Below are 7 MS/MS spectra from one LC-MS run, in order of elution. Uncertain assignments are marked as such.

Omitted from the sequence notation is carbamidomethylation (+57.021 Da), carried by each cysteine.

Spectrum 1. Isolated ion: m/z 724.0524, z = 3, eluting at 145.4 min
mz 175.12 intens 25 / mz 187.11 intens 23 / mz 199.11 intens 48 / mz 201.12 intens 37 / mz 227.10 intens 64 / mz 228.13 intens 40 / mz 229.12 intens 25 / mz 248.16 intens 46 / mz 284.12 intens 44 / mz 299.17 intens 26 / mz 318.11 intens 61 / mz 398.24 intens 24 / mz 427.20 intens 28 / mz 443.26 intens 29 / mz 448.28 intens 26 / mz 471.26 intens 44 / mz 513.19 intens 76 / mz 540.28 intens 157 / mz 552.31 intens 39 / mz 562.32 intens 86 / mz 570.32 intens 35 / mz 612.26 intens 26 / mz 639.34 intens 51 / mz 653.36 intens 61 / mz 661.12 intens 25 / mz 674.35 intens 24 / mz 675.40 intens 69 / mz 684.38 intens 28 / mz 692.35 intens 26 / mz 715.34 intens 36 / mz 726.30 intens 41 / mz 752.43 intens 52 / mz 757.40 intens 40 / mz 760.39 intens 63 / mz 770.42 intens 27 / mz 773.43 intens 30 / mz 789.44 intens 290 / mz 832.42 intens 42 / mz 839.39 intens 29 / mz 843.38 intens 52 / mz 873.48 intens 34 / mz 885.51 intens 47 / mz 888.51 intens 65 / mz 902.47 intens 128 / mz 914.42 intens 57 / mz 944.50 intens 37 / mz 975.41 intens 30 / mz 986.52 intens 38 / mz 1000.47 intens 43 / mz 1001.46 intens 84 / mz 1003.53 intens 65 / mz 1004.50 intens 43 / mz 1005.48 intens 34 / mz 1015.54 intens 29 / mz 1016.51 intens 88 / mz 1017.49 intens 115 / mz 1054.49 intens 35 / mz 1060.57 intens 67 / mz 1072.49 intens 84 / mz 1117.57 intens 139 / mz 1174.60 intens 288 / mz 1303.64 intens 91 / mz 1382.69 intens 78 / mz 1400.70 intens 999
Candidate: ATQGLVSIPEGGGDVNINTVTK
Estimated confidence: 99%
Elemental formula: C92H156N26O34
Calculated monoisotopic mass: 2169.1277 Da
Precursor error: +3.5 ppm
Protein: Lipoprotein (APY09_03585, A0A0V8RZE3)
Position in protein: 158-179
Precursor neutral mass: 2169.135 Da
Termini: one end was not made by the enzyme
Interpreted peaks: 1400.70 -> y14, 789.44 -> y7, 1174.60 -> y12, 1117.57 -> y11, 1303.64 -> y13, 562.32 -> y5, 1382.69 -> y14-18, 513.19 -> internal PEGGGD, 675.40 -> y6, 1060.57 -> y10, 1003.53 -> y9, 888.51 -> y8, 227.10 -> internal PE, 752.43 -> b8-18, 639.34 -> b7-18, 199.11 -> internal PE-28, 248.16 -> y2, 284.12 -> b3-17, 471.26 -> b5, 228.13 -> internal NI, 757.40 -> y15^2+, 552.31 -> b6-18, 986.52 -> y9-17, 201.12 -> internal SI, 570.32 -> b6, 448.28 -> y4, 299.17 -> internal QGL, 692.35 -> y14-17^2+, 398.24 -> internal QGLV, 187.11 -> internal VS

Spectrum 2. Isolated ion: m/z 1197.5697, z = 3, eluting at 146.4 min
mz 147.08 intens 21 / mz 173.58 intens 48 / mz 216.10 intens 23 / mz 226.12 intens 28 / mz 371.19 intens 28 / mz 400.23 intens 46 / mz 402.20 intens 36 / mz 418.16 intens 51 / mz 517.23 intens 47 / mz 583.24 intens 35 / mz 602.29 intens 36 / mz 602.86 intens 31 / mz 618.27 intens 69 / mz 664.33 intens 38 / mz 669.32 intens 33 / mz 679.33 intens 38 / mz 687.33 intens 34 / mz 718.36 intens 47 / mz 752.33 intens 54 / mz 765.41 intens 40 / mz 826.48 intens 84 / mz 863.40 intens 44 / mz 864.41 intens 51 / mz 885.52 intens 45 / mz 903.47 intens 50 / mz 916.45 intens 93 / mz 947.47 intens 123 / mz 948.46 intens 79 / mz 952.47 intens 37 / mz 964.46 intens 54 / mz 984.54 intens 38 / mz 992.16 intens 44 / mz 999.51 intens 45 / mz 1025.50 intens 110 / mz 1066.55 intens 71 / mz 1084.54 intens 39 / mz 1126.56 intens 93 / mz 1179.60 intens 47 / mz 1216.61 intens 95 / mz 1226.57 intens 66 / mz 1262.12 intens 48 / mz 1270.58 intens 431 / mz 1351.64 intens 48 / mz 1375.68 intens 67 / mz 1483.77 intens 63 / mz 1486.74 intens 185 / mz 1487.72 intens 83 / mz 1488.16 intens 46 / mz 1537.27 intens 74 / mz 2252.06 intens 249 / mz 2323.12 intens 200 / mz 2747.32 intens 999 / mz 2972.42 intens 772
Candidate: SSQDVTPQPQAQAPVEARPDSPTEASLDTADQPR at M+1
Estimated confidence: 90%
Elemental formula: C148H237N45O59
Calculated monoisotopic mass: 3588.6928 Da
Protein: Signal recognition particle receptor FtsY (ftsY, A0A0V8RT16)
Position in protein: 38-71
Precursor neutral mass: 3589.687 Da (M+1 peak)
Interpreted peaks: 2747.32 -> y26, 2972.42 -> y28, 2252.06 -> y21, 2323.12 -> y22, 1486.74 -> y28^2+, 1126.56 -> y21^2+, 1487.72 -> y14, 1537.27 -> y29^2+, 618.27 -> b6, 418.16 -> b4, 517.23 -> b5, 400.23 -> y3, 687.33 -> y6, 669.32 -> y6-18, 226.12 -> internal PQ, 216.10 -> internal SQ, 147.08 -> a2

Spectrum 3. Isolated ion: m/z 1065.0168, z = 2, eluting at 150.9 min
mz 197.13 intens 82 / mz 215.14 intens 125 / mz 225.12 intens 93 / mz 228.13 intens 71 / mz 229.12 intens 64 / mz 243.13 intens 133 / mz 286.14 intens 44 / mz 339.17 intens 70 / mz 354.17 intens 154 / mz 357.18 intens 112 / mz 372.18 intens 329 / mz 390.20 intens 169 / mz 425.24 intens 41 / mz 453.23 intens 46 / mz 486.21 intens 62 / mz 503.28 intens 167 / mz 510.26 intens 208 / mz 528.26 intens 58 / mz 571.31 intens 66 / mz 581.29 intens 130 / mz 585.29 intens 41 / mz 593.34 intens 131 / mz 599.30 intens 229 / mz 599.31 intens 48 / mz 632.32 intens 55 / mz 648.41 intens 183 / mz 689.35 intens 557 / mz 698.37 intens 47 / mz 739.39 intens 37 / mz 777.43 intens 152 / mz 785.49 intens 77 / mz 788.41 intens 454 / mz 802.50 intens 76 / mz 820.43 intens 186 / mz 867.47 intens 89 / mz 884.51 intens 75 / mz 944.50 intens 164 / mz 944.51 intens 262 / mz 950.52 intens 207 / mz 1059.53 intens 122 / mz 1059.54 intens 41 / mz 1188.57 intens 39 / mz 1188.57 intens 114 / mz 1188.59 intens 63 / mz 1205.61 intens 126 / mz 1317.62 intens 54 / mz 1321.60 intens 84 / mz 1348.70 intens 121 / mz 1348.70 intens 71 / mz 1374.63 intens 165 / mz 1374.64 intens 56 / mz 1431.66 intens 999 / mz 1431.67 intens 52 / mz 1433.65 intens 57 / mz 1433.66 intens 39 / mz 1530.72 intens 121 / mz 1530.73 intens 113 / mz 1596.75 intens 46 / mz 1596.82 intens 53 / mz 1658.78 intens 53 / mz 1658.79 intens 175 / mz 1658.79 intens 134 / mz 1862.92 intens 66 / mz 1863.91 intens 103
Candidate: EIEVGAVGGEEDGVVGEINEK
Estimated confidence: 99%
Elemental formula: C89H145N23O37
Calculated monoisotopic mass: 2128.0172 Da
Precursor error: +0.9 ppm
Precursor neutral mass: 2128.019 Da
Termini: one end was not made by the enzyme
Interpreted peaks: 1431.66 -> y14, 689.35 -> y6, 788.41 -> y7, 372.18 -> b3, 944.51 -> y9, 599.30 -> b6, 510.26 -> b5-18, 1658.79 -> y17, 390.20 -> y3, 503.28 -> y4, 1374.63 -> y13, 354.17 -> b3-18, 243.13 -> b2, 581.29 -> b6-18, 215.14 -> a2, 1059.53 -> y10, 1188.57 -> y11, 1530.73 -> y15, 357.18 -> internal EIN, 225.12 -> b2-18, 228.13 -> internal IN, 339.17 -> internal EIN-18, 571.31 -> a6, 229.12 -> internal EV, 528.26 -> b5, 632.32 -> y5, 1317.62 -> y12, 698.37 -> b7, 453.23 -> b4-18, 286.14 -> internal EVG

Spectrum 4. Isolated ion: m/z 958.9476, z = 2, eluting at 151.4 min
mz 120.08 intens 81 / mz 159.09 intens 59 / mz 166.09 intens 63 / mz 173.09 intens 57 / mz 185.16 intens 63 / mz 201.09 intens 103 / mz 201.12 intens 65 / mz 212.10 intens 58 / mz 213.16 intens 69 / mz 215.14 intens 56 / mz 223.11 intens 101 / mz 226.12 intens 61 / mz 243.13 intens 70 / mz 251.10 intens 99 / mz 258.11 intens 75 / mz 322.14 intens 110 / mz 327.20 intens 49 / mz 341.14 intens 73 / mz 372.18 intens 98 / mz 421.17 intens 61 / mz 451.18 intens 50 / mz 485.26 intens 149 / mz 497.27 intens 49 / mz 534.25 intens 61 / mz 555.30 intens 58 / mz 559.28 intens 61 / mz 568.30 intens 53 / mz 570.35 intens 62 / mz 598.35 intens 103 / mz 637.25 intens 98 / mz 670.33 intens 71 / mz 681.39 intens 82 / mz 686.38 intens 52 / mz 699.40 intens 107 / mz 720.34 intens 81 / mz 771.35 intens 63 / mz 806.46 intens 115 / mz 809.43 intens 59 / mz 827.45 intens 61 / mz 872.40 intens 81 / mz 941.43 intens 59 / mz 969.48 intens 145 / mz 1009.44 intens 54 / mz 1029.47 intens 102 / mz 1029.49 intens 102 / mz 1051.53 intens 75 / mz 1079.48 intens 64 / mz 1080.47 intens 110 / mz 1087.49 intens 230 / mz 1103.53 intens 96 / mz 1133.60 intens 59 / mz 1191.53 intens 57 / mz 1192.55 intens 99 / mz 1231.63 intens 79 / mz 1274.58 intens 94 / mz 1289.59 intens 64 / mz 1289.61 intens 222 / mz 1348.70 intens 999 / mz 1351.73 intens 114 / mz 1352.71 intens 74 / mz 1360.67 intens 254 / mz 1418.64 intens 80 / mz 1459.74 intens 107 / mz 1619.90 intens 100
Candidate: SYAEADPQFTVIEQTAF
Estimated confidence: 80%
Precursor neutral mass: 1915.881 Da
Interpreted peaks: 322.14 -> b3, 223.11 -> a2, 251.10 -> b2, 637.25 -> b6, 120.08 -> immonium F, 166.09 -> y1, 1191.53 -> b11-18, 1009.44 -> b9, 451.18 -> b4

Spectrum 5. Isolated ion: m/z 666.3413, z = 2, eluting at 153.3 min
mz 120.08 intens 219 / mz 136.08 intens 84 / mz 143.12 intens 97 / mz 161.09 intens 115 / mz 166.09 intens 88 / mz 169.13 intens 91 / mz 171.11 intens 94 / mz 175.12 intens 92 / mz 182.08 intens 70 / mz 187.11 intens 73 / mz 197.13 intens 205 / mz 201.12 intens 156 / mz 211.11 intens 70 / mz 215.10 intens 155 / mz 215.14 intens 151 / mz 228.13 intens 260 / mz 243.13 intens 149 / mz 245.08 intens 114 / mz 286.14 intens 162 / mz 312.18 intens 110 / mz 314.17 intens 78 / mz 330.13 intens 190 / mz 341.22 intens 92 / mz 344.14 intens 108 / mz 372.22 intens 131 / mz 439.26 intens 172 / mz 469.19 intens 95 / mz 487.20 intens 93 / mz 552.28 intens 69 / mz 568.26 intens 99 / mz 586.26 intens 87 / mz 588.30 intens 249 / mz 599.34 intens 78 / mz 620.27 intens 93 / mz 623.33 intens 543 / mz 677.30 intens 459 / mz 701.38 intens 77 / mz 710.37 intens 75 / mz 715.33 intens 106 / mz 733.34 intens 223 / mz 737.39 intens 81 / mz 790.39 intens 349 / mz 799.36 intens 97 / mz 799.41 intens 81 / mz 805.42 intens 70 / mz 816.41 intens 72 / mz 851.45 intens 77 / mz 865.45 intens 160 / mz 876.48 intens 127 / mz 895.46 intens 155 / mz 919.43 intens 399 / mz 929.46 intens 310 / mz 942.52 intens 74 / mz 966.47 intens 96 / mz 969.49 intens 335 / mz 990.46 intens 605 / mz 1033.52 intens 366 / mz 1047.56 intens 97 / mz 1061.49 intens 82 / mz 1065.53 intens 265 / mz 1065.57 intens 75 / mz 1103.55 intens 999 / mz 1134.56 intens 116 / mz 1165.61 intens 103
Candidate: VQLAELGAEMNR at M+1
Estimated confidence: 90%
Elemental formula: C55H95N17O19S
Calculated monoisotopic mass: 1329.6711 Da
Precursor neutral mass: 1330.668 Da (M+1 peak)
Interpreted peaks: 1103.55 -> y10, 990.46 -> y9, 677.30 -> y6, 919.43 -> y8, 790.39 -> y7, 228.13 -> b2, 341.22 -> b3, 175.12 -> y1, 314.17 -> internal LAE, 211.11 -> b2-17, 552.28 -> y10^2+

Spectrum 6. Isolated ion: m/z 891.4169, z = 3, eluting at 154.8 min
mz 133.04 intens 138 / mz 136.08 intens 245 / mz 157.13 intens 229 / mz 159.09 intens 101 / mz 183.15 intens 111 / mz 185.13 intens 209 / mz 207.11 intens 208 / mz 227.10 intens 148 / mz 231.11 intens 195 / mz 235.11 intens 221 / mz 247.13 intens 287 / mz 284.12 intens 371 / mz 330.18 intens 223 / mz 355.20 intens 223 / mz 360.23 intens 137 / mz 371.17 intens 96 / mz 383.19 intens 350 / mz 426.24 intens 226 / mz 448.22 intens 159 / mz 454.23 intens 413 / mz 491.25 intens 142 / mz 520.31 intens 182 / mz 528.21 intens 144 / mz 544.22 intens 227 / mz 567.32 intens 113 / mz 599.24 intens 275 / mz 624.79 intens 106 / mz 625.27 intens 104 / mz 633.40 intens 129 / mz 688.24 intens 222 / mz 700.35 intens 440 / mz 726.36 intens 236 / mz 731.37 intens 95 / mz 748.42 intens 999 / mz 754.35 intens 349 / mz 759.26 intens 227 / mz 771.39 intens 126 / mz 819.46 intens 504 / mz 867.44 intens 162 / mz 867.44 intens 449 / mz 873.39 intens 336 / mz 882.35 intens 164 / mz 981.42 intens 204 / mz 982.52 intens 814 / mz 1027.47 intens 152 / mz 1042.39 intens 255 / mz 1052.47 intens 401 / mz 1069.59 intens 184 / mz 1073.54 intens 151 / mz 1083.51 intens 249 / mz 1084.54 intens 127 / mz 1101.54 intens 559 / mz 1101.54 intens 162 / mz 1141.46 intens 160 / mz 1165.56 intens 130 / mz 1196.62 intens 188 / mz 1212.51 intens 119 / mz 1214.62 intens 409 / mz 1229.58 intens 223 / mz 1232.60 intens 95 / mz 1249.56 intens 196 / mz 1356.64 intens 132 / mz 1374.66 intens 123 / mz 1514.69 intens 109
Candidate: FTVPASQCPIICPDWEAPEGVAID
Estimated confidence: 90%
Elemental formula: C119H178N28O38S2
Calculated monoisotopic mass: 2671.2298 Da
Precursor error: -0.4 ppm
Protein: Phosphoenolpyruvate carboxykinase [GTP] (pckG, A0A0V8RYG4)
Position in protein: 391-414
Precursor neutral mass: 2671.229 Da
Termini: one end was not made by the enzyme
Interpreted peaks: 1101.54 -> b10, 700.35 -> y7, 454.23 -> internal PEGVA, 1214.62 -> b11, 284.12 -> internal PEG, 383.19 -> internal PEGV, 873.39 -> b8-18, 247.13 -> y2, 599.24 -> internal PDWEA, 544.22 -> internal PASQC, 355.20 -> internal VPAS, 330.18 -> b3-18, 231.11 -> b2-18, 1196.62 -> b11-18, 1073.54 -> a10, 528.21 -> internal PDWE, 133.04 -> immonium C(cam), 1356.64 -> b12-18, 771.39 -> y8, 1374.66 -> b12, 159.09 -> immonium W, 371.17 -> internal CPI, 731.37 -> b7

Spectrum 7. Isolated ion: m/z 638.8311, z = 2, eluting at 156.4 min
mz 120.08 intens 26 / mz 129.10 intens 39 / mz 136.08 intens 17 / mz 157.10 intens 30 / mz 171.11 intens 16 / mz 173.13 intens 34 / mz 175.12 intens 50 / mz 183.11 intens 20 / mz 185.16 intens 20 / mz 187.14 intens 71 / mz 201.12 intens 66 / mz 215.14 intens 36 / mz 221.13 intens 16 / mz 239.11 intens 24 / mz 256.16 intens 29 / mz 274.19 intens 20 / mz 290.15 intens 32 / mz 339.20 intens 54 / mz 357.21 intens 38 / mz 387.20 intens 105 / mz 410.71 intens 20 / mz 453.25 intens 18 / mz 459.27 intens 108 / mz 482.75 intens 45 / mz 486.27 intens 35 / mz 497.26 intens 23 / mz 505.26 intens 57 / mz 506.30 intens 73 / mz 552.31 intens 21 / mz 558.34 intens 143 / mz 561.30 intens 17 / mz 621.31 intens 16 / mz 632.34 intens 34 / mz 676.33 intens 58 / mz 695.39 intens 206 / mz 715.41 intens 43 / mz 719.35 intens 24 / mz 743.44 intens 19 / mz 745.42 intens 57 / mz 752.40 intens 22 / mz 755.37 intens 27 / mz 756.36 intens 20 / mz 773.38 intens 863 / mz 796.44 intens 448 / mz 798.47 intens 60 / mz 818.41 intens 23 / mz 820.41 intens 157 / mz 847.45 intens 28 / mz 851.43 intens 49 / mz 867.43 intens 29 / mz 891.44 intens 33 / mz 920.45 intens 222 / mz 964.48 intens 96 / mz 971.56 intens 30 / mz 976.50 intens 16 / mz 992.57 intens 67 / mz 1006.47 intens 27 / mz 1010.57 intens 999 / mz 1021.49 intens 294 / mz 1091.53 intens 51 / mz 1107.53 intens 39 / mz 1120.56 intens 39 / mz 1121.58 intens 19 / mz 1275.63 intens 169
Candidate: GVVTFPGTLDDR
Estimated confidence: 99%
Elemental formula: C56H89N15O19
Calculated monoisotopic mass: 1275.6459 Da
Precursor error: +1.4 ppm
Protein: Phosphoribosylformylglycinamidine synthase subunit PurQ (purQ, A0A2X0UIH5)
Position in protein: 5-16
Precursor neutral mass: 1275.648 Da
Termini: one end was not made by the enzyme
Interpreted peaks: 773.38 -> y7, 1021.49 -> y9, 920.45 -> y8, 387.20 -> y7^2+, 676.33 -> y6, 339.20 -> b4-18, 175.12 -> y1, 1120.56 -> y10, 129.10 -> a2, 357.21 -> b4, 486.27 -> b5-18, 290.15 -> y2, 157.10 -> b2, 256.16 -> b3, 755.37 -> y7-18, 120.08 -> immonium F, 756.36 -> y7-17

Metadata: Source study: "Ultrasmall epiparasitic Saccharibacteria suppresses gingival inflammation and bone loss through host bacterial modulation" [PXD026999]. Taxon: Schaalia odontolytica. The study asks how association with the ultrasmall epibiont Saccharibacteria (TM7) changes its host bacterium Schaalia odontolytica XH001 and its ability to induce periodontal inflammation. Cell wall proteomes of XH001 cultures with and without the TM7 epibiont (5 biological replicates each) were compared by nanoLC-MS/MS. The sample: material: cell wall; medium: brain heart infusion (BHI) broth; time: 24 h growth; extract: mutanolysin-released cell wall proteins. The proteins were cleaved with trypsin. Spectrometer: Orbitrap Fusion.